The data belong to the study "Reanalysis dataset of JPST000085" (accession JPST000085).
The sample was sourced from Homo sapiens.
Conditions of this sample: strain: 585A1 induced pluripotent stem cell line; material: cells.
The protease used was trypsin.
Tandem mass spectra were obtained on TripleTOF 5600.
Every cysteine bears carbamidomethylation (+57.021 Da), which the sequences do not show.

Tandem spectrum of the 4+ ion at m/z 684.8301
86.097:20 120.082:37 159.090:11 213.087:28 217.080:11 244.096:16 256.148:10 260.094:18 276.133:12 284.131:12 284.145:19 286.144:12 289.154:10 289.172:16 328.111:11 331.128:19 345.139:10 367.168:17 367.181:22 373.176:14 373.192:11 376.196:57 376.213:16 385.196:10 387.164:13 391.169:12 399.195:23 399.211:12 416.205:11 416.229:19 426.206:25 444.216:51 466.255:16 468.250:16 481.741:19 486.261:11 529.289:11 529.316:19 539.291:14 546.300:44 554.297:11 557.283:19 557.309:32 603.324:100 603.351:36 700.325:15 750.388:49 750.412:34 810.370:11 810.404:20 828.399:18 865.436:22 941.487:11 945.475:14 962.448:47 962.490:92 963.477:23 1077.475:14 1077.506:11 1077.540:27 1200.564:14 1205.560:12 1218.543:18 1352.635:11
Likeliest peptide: ASGDLIPWTVSEQFQDPDFGGLSGGR (good)
Chemical formula: C121H178N32O41 | Theoretical neutral mass: 2735.2827 Da | Mass error: +3.1 ppm | Explained intensity: 47% | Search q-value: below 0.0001 | Protein match: RNA cytidine acetyltransferase (NAT10, Q9H0A0) | Protein positions: 600-625 | Observed mass: 2735.291 Da | Order not shown by the fragments: A1-D4, I6-T9, V10-Q13, G21-L22, S23-R26
Fragment ions:
- 86.097: imm. L/I
- 120.082: imm. F
- 159.090: imm. W
- 286.144: int(GDL)
- 331.128: b4
- 367.181: y8-NH3²⁺
- 373.176: int(SGDL)
- 376.196: y4
- 426.206: b5-H2O
- 444.216: b5
- 481.741: y10²⁺
- 539.291: b6-H2O
- 546.300: y6
- 603.324: y7
- 750.388: y8
- 865.436: y9
- 941.487: b9
- 962.490: y10
- 1077.506: y11
- 1205.560: y12
- 1352.635: y13